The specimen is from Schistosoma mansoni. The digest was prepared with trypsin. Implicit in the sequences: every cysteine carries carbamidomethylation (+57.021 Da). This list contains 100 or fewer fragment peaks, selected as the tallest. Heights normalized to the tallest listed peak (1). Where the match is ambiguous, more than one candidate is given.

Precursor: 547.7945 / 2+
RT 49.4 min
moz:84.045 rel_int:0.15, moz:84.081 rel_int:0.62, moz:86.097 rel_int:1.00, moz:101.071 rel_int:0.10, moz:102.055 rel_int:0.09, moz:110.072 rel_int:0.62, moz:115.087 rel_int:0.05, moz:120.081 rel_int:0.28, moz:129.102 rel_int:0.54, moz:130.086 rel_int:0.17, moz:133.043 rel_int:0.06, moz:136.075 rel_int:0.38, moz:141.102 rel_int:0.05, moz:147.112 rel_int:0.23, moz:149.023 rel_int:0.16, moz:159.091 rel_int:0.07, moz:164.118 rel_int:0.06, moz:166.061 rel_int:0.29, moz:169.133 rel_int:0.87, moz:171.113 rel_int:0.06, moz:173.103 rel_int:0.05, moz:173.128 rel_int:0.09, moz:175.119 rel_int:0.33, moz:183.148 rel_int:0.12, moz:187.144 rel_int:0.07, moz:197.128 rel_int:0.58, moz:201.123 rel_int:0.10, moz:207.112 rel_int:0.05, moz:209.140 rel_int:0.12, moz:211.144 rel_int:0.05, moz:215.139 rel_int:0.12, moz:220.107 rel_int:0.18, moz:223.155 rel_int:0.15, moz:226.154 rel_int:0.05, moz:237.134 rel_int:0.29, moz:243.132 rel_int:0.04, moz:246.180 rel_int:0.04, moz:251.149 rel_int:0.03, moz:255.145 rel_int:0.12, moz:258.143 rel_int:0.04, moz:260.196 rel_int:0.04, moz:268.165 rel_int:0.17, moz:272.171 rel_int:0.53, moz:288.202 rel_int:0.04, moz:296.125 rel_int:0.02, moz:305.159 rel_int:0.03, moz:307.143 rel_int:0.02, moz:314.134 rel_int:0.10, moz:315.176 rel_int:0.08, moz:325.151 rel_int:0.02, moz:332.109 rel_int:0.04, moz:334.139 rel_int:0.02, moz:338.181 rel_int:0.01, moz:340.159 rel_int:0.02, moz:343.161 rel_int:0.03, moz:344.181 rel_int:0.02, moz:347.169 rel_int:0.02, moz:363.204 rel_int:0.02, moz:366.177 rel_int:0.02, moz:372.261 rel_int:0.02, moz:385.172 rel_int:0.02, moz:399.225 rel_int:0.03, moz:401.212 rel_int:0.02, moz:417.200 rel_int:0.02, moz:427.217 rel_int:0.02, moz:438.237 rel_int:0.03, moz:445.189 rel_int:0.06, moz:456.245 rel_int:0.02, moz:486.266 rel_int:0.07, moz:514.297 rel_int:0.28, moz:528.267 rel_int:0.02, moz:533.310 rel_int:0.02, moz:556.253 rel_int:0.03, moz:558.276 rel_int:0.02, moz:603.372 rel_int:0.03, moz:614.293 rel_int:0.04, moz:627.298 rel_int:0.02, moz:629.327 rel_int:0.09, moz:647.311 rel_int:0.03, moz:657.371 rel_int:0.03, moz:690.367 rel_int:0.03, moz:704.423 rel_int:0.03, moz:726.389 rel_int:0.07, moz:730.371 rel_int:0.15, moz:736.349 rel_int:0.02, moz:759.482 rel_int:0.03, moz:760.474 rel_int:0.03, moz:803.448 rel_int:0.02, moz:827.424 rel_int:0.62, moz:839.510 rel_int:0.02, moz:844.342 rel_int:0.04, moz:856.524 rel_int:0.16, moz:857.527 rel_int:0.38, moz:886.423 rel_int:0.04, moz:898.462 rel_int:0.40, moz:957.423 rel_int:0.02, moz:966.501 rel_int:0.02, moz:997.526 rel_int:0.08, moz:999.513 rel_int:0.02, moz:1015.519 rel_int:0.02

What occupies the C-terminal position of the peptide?
The residue is arginine (R).

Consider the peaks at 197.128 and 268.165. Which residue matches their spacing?
The gap comes to 71.037. The residue that fits is alanine (A), residue mass 71.037.

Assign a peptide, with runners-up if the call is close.
PVAPTDIEPR
Est. probability: 0.99

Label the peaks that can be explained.
175.119 y1
272.171 y2
401.212 y3
514.297 y4
629.327 y5
730.371 y6
827.424 y7
898.462 y8
997.526 y9
197.128 b2
268.165 b3
255.145 y2-NH3
169.133 a2
171.113 internal VA
215.139 internal IE-CO
243.132 internal IE
296.125 internal PTD-H2O
314.134 internal PTD
385.172 internal APTD
427.217 internal PTDI
84.045 E-H2O immonium
86.097 L/I immonium
102.055 E immonium

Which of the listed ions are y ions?
y1, y2, y3, y4, y5, y6, y7, y8 and y9.

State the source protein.
L-lactate dehydrogenase (G4VQZ5), residues 11 to 20.